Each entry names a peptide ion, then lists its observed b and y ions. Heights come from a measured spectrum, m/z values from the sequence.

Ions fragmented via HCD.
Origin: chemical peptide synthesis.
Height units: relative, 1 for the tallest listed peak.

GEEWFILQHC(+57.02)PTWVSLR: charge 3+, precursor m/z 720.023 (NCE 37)
175.119 | 0.20 <y1>
187.071 | 0.60 <b2>
288.203 | 0.04 <y2>
316.114 | 0.18 <b3>
375.235 | 0.16 <y3>
474.303 | 0.17 <y4>
502.193 | 0.06 <b4>
509.761 | 0.04 <y8++>
578.290 | 0.17 <y9++>
642.319 | 0.02 <y10++>
649.262 | 0.03 <b5>
660.383 | 0.16 <y5>
698.861 | 0.06 <y11++>
755.403 | 0.07 <y12++>
761.430 | 0.09 <y6>
828.938 | 0.04 <y13++>
858.483 | 1.00 <y7>
1018.514 | 0.57 <y8>
1155.573 | 0.38 <y9>
1283.631 | 0.15 <y10>
1396.715 | 0.10 <y11>
1509.799 | 0.02 <y12>

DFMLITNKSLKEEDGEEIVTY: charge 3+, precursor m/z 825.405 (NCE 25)
182.081 | 0.40 <y1>
263.103 | 0.08 <b2>
283.129 | 1.00 <y2>
382.197 | 0.08 <y3>
394.143 | 0.20 <b3>
507.227 | 0.23 <b4>
620.311 | 0.12 <b5>
721.359 | 0.05 <b6>
775.400 | 0.02 <b13++>
820.407 | 0.06 <y14++>
832.914 | 0.03 <b14++>
861.424 | 0.02 <b15++>
925.946 | 0.08 <b16++>
990.467 | 0.51 <b17++>
1047.009 | 0.36 <b18++>
1050.529 | 0.01 <b9>
1096.543 | 0.21 <b19++>
1147.067 | 0.04 <b20++>
1163.613 | 0.05 <b10>

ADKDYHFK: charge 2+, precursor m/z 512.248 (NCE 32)
147.113 | 0.87 <y1>
294.181 | 0.52 <y2>
419.216 | 0.60 <y6++>
430.193 | 0.72 <b4>
431.240 | 0.28 <y3>
476.730 | 0.79 <y7++>
594.303 | 0.33 <y4>
709.330 | 1.00 <y5>
730.315 | 0.22 <b6>
837.425 | 0.31 <y6>
877.384 | 0.32 <b7>

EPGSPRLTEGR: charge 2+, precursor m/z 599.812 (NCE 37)
175.119 | 0.07 <y1>
227.103 | 0.01 <b2>
232.140 | 0.29 <y2>
284.124 | 0.01 <b3>
361.183 | 0.02 <y3>
371.156 | 0.01 <b4>
414.738 | 0.05 <y7++>
419.725 | 0.01 <b8++>
458.254 | 0.02 <y8++>
462.231 | 0.05 <y4>
486.765 | 0.03 <y9++>
535.291 | 1.00 <y10++>
575.315 | 0.08 <y5>
624.310 | 0.01 <b6>
737.394 | 0.01 <b7>
828.469 | 0.01 <y7>
838.442 | 0.04 <b8>
967.484 | 0.05 <b9>
972.522 | 0.01 <y9>
1024.506 | 0.02 <b10>

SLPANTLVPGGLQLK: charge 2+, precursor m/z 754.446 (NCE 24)
147.113 | 0.03 <y1>
201.123 | 0.08 <b2>
298.176 | 0.02 <b3>
369.213 | 0.03 <b4>
584.304 | 0.05 <b6>
654.388 | 1.00 <y13++>
697.388 | 0.02 <b7>
712.435 | 0.65 <y7>
796.456 | 0.04 <b8>
811.504 | 0.24 <y8>
924.588 | 0.11 <y9>
1025.635 | 0.06 <y10>
1139.678 | 0.06 <y11>
1307.768 | 0.05 <y13>

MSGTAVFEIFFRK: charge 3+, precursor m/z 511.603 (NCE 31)
147.113 | 0.24 <y1>
219.080 | 0.22 <b2>
299.179 | 0.08 <y4++>
303.214 | 0.08 <y2>
355.721 | 0.07 <y5++>
450.282 | 0.21 <y3>
493.777 | 0.18 <y7++>
543.311 | 0.24 <y8++>
547.254 | 0.05 <b6>
578.829 | 0.21 <y9++>
597.351 | 0.49 <y4>
629.353 | 0.11 <y10++>
657.864 | 0.41 <y11++>
701.380 | 1.00 <y12++>
710.435 | 0.46 <y5>
839.477 | 0.45 <y6>
986.546 | 0.92 <y7>
1085.614 | 0.23 <y8>
1156.651 | 0.11 <y9>

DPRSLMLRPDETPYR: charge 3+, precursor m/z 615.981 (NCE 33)
175.119 | 0.53 <y1>
213.087 | 0.06 <b2>
435.235 | 0.10 <y3>
439.206 | 0.15 <y7++>
456.220 | 0.12 <b4>
517.257 | 0.03 <y8++>
533.795 | 1.00 <b9++>
536.283 | 0.25 <y4>
573.799 | 0.09 <y9++>
639.319 | 0.05 <y10++>
655.830 | 0.03 <b11++>
665.325 | 0.55 <y5>
695.861 | 0.08 <y11++>
700.345 | 0.03 <b6>
706.354 | 0.05 <b12++>
739.377 | 0.64 <y12++>
780.352 | 0.10 <y6>
813.429 | 0.05 <b7>
836.412 | 0.03 <b14++>
865.954 | 0.03 <y14++>
877.405 | 0.50 <y7>

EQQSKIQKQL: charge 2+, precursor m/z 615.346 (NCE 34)
132.102 | 0.17 <y1>
258.108 | 1.00 <b2>
260.160 | 0.85 <y2>
386.167 | 0.26 <b3>
388.255 | 0.80 <y3>
473.199 | 0.16 <b4>
485.769 | 0.30 <b8++>
486.795 | 0.13 <y8++>
516.314 | 0.37 <y4>
549.799 | 0.73 <b9++>
550.825 | 0.12 <y9++>
601.294 | 0.16 <b5>
629.398 | 0.36 <y5>
714.378 | 0.85 <b6>
757.493 | 0.40 <y6>
842.437 | 0.70 <b7>
844.525 | 0.89 <y7>
970.532 | 0.54 <b8>
972.584 | 0.69 <y8>

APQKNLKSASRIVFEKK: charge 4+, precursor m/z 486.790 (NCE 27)
147.113 | 0.10 <y1>
169.097 | 0.04 <b2>
275.208 | 0.09 <y2>
297.156 | 0.01 <b3>
382.239 | 0.01 <y6++>
388.896 | 0.01 <y10+++>
390.740 | 0.05 <b7++>
394.563 | 0.01 <b11+++>
425.251 | 0.01 <b4>
431.594 | 0.01 <y11+++>
432.258 | 0.01 <b12+++>
434.256 | 0.01 <b8++>
465.281 | 0.03 <b13+++>
469.289 | 1.00 <y12+++>
503.806 | 0.01 <y8++>
507.303 | 0.01 <y13+++>
514.303 | 0.02 <b14+++>
539.324 | 0.02 <y9++>
550.002 | 0.05 <y14+++>
551.319 | 0.02 <y4>
557.318 | 0.19 <b15+++>
582.840 | 0.19 <y10++>
592.688 | 0.14 <y15+++>
600.016 | 0.08 <b16+++>
625.039 | 0.20 <y16+++>
646.888 | 0.02 <y11++>
647.883 | 0.01 <b12++>
652.378 | 0.02 <b6>
697.417 | 0.01 <b13++>
760.451 | 0.01 <y13++>
770.952 | 0.02 <b14++>
824.499 | 0.01 <y14++>
835.473 | 0.04 <b15++>